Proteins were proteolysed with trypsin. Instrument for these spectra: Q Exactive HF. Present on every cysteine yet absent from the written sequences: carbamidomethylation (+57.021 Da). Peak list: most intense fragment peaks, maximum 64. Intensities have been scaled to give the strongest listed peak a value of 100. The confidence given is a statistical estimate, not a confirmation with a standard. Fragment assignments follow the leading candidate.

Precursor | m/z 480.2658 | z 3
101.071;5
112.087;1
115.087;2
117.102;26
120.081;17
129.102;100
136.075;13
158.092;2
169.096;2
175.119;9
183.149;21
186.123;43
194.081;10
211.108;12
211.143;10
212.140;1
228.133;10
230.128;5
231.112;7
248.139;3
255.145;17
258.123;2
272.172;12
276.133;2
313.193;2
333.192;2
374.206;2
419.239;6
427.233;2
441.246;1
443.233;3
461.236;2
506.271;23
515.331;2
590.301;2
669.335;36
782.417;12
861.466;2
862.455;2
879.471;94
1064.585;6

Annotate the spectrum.
m/z 101.071: imm Q
m/z 112.087: imm R-NH3
m/z 120.081: imm F
m/z 136.075: imm Y
m/z 158.092: y1-NH3
m/z 175.119: y1
m/z 183.149: internal PI-CO
m/z 186.123: internal GK
m/z 211.108: b2-NH3
m/z 211.143: internal PI
m/z 228.133: b2
m/z 248.139: internal QF-CO
m/z 255.145: y2-NH3
m/z 272.172: y2
m/z 276.133: internal QF
m/z 333.192: internal FGK
m/z 374.206: internal PIY
m/z 419.239: y3
m/z 461.236: internal PIYS
m/z 506.271: y4
m/z 669.335: y5
m/z 782.417: y6
m/z 861.466: y7-H2O
m/z 879.471: y7
m/z 1064.585: y9

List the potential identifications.
VQFGKPIYSFPR
Estimated probability: 99%

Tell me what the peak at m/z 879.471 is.
What appears at m/z 879.471 is y7, namely the last 7 residues (PIYSFPR), charge 1+.

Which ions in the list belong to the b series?
b2.

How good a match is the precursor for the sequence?
Expected m/z 480.2662; deviation -0.9 ppm.

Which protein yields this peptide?
(2S)-methylsuccinyl-CoA dehydrogenase (SAMN04488557_0101, A0A1I7MTN7, Hyphomicrobium facile), residues 446 to 457 (shared; other genes: 1).